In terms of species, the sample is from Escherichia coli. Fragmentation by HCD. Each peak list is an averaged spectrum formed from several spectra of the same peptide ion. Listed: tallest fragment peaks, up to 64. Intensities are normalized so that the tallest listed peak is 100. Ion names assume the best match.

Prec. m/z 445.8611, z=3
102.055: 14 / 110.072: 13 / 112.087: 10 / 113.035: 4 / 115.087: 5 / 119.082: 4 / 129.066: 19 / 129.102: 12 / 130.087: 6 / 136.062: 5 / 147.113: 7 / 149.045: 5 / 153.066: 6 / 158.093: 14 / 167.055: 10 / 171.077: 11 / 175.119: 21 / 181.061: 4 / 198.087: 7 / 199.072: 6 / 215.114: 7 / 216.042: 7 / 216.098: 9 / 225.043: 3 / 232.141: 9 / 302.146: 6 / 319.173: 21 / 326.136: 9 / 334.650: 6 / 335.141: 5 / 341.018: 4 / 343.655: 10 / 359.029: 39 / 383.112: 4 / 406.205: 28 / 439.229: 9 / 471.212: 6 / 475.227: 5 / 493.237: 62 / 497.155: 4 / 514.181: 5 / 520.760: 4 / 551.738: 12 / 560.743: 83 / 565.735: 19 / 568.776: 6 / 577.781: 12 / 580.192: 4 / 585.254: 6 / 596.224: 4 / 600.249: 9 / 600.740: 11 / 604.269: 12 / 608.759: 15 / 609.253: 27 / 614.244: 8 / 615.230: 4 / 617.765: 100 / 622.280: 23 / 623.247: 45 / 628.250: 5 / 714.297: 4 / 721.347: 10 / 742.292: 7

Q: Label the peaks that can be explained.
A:
175.119,y_1
232.141,y_2
319.173,y_3
406.205,y_4
493.237,y_5
622.280,y_6
721.347,y_7
439.229,y_8²⁺
560.743,y_9²⁺
617.765,y_10²⁺
216.098,b_2
615.230,b_4
714.297,b_5
158.093,y_1-NH3
215.114,y_2-NH3
302.146,y_3-NH3
475.227,y_5-H2O
604.269,y_6-H2O
551.738,y_9-H2O²⁺
608.759,y_10-H2O²⁺
609.253,y_10-NH3²⁺
198.087,b_2-H2O
199.072,b_2-NH3
514.181,int NY[+79.9663]R
628.250,int Y[+79.9663]RVE
102.055,Imm-E
112.087,Imm-R-NH3
216.042,Imm-Y(ph)

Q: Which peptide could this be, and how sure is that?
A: {"TNY[+79.9663]RVESSSGR": "98%"}

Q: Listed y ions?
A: y1, y2, y3, y4, y5, y6, y7, y8, y9 and y10.

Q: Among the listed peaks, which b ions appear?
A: b2, b4 and b5.